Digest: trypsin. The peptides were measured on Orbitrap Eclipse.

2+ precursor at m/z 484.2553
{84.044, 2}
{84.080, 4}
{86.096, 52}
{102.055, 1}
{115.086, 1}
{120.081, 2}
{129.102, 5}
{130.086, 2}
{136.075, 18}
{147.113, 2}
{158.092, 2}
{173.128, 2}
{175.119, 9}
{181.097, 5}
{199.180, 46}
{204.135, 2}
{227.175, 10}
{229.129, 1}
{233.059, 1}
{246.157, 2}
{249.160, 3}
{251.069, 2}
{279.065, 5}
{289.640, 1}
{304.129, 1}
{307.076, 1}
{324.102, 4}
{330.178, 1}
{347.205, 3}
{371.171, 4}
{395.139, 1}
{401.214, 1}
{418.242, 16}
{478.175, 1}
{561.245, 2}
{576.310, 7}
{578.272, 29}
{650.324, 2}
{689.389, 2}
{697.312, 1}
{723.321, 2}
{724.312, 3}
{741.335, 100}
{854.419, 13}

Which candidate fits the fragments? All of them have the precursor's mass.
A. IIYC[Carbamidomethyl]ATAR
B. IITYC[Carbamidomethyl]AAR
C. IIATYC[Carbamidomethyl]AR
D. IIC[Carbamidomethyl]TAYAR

A, peptide IIYC[Carbamidomethyl]ATAR.

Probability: 0.99
Peak identities: 86.096: immonium L/I; 136.075: immonium Y; 158.092: y1-NH3; 175.119: y1; 199.180: a2; 227.175: b2; 229.129: y2-NH3; 246.157: y2; 289.640: y5++; 324.102: internal YC[Carbamidomethyl]; 330.178: y3-NH3; 347.205: y3; 371.171: y6++; 395.139: internal YC[Carbamidomethyl]A; 401.214: y4-NH3; 418.242: y4; 561.245: y5-NH3; 578.272: y5; 723.321: y6-H2O; 724.312: y6-NH3; 741.335: y6; 854.419: y7